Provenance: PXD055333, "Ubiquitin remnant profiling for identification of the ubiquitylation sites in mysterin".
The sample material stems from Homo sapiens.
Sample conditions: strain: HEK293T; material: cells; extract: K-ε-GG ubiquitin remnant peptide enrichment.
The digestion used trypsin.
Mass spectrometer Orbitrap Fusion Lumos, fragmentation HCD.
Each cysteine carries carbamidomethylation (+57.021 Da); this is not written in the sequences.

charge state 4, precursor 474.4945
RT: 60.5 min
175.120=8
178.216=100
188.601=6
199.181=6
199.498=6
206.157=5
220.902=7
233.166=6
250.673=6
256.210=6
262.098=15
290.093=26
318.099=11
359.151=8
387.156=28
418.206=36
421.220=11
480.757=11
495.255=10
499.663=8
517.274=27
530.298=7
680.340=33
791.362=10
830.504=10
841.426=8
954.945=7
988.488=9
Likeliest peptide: SVHK[+114.0429]GFAFVQYVNER
Reliability: probable, 90%
Calculated mass: 1893.9486 Da
Protein match: Heterogeneous nuclear ribonucleoproteins C1/C2 (HNRNPC, P07910)
Species: Homo sapiens
Measured neutral mass: 1893.949 Da
Cleavage: one end was not made by the enzyme
Explained peaks:
418.21	y3
680.34	y5
517.27	y4
421.22	b7^2
791.36	y6-NH3
841.43	b7
175.12	y1